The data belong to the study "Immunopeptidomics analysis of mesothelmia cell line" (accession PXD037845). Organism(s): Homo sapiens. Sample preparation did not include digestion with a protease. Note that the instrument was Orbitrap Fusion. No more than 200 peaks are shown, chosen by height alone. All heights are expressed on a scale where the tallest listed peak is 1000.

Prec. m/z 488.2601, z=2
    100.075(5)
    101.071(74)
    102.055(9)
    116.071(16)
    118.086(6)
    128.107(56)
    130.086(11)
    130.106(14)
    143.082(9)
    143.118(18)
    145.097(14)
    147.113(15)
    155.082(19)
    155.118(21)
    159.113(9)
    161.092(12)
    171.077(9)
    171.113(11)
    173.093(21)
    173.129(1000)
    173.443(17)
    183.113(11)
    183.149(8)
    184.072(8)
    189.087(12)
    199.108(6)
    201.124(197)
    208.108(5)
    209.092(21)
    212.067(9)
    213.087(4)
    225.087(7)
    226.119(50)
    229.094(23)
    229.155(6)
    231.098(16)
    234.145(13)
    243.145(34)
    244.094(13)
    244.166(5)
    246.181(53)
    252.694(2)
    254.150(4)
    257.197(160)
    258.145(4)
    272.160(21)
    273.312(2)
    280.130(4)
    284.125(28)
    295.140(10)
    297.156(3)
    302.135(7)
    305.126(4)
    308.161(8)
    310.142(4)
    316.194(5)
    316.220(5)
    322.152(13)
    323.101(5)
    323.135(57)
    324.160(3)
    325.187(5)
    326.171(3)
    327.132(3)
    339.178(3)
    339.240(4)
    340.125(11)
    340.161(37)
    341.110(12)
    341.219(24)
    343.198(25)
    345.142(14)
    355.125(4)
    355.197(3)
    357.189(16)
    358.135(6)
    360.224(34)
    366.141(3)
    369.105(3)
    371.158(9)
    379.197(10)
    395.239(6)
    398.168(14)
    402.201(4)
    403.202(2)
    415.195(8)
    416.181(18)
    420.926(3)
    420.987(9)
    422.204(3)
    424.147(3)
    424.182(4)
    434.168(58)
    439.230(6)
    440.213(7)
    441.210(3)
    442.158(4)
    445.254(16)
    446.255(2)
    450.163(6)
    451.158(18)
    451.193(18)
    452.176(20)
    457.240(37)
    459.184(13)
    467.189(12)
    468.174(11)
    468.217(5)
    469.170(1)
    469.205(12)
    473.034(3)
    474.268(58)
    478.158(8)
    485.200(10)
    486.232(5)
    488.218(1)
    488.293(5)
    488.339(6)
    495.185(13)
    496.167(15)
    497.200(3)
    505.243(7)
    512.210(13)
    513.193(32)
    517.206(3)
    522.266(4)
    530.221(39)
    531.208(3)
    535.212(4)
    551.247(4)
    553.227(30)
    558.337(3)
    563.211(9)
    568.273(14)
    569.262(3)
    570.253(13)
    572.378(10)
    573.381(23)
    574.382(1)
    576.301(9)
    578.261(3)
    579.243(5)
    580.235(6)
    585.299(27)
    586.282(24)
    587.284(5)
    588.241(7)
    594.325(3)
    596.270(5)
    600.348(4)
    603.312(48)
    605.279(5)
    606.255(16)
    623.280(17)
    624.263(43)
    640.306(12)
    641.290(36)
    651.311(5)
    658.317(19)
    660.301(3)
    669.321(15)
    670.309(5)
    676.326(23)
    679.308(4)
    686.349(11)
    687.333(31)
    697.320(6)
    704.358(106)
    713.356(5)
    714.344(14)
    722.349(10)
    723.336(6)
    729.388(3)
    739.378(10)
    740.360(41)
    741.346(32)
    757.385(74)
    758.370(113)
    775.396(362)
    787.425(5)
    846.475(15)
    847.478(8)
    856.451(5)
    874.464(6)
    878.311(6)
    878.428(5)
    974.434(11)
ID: TVATENNKV - near certain
Modified residues: none
Molecular formula: C40H70N12O16
Monoisotopic mass: 974.5033 Da
Explained intensity: 60%
Bond coverage: 8 of 8
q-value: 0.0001
Protein: E3 ubiquitin-protein ligase UBR5 (UBR5, O95071)
Taxon: Homo sapiens
Precursor neutral mass: 974.506 Da
Order taken from the database: none
Peak identities: y1 (118.086) | y2 (246.181) | y3 (360.224) | y4 (474.268) | y5 (603.312) | y6 (704.358) | y7 (775.396) | y8 (874.464) | b2 (201.124) | b3 (272.160) | y1-H2O (100.075) | y2-NH3 (229.155) | y3-NH3 (343.198) | y4-NH3 (457.240) | y5-H2O (585.299) | y5-NH3 (586.282) | y6-H2O (686.349) | y6-NH3 (687.333) | y7-H2O (757.385) | y7-NH3 (758.370) | y7-H2O++ (379.197) | y8-H2O (856.451) | b2-H2O (183.113) | b3-H2O (254.150) | b4-H2O (355.197) | a2 (173.129) | a3 (244.166) | internal-VA-CO (143.118) | internal-AT-CO (145.097) | internal-AT-H2O (155.082) | internal-VA (171.113) | internal-AT (173.093) | internal-TE-H2O (213.087) | internal-NN (229.094) | internal-TE (231.098) | internal-NK (243.145) | internal-EN (244.094) | internal-ATE-H2O (284.125) | internal-ATE (302.135) | internal-TEN-H2O (327.132) | internal-ENN-H2O (340.125) | internal-TEN (345.142) | internal-NNK (357.189) | internal-ENN (358.135) | internal-ATEN (416.181) | internal-TENN (459.184) | internal-ENNK (486.232) | immonium E (102.055) | y5-NH3 M+1 (587.284)